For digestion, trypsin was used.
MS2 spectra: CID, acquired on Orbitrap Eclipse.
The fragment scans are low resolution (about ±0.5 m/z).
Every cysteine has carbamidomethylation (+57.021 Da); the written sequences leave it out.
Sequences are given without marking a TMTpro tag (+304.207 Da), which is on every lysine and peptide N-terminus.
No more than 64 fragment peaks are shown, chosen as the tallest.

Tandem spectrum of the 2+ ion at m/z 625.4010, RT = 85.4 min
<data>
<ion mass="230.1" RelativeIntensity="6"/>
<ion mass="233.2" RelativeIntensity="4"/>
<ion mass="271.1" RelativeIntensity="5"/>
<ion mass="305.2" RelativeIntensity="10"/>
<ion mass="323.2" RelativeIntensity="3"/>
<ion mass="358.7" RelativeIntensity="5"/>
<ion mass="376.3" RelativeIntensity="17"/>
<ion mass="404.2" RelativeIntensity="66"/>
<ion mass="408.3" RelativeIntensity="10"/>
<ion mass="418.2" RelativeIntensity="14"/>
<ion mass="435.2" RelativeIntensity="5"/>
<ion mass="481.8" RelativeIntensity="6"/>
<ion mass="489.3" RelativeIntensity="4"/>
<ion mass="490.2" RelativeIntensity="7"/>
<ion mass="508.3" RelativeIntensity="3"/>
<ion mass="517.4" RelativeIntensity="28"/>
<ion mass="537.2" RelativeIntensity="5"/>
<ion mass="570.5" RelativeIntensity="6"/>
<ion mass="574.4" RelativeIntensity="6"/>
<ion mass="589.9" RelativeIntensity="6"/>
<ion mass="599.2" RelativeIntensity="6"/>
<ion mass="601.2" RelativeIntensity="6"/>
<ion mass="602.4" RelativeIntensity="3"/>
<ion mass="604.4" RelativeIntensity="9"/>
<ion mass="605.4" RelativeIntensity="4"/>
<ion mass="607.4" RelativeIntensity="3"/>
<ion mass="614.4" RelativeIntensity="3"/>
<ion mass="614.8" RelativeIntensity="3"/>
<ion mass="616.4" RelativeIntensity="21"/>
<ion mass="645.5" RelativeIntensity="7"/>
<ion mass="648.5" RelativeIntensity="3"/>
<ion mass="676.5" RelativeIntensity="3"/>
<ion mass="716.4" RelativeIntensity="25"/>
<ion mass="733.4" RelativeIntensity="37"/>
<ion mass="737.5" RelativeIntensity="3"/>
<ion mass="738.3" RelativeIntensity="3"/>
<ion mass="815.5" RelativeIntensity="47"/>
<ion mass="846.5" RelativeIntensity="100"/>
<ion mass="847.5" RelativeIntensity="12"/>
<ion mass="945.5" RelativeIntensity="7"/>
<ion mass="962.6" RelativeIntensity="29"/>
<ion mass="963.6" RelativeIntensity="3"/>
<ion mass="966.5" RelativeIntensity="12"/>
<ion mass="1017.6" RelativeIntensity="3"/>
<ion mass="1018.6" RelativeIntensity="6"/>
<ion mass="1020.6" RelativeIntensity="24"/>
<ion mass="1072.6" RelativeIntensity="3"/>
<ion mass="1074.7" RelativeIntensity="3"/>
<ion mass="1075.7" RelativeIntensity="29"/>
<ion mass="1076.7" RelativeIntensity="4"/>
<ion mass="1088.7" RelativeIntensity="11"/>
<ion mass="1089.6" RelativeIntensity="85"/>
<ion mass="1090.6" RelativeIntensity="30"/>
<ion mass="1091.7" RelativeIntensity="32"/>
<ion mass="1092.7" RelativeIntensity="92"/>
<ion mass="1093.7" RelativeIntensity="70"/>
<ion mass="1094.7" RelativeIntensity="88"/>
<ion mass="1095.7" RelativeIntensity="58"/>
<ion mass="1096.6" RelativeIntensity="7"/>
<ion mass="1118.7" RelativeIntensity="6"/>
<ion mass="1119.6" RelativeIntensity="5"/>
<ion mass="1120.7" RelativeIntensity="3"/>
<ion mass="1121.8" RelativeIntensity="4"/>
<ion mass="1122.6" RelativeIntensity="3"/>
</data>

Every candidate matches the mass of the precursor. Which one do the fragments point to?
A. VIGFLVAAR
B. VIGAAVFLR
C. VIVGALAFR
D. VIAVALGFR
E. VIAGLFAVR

Candidate B.

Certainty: 99%
Peak identities: 846.5 (y8), 404.2 (b1), 815.5 (b6), 733.4 (y7), 962.6 (b7), 1075.7 (b8), 517.4 (b2), 716.4 (b5), 616.4 (parent-H2O(2+)), 376.3 (a1), 418.2 (y3-NH3), 847.5 (y8 13C), 645.5 (b4), 574.4 (b3), 271.1 (y2-NH3), 435.2 (y3), 489.3 (a2), 1076.7 (b8 13C), 676.5 (y6), 963.6 (b7 13C)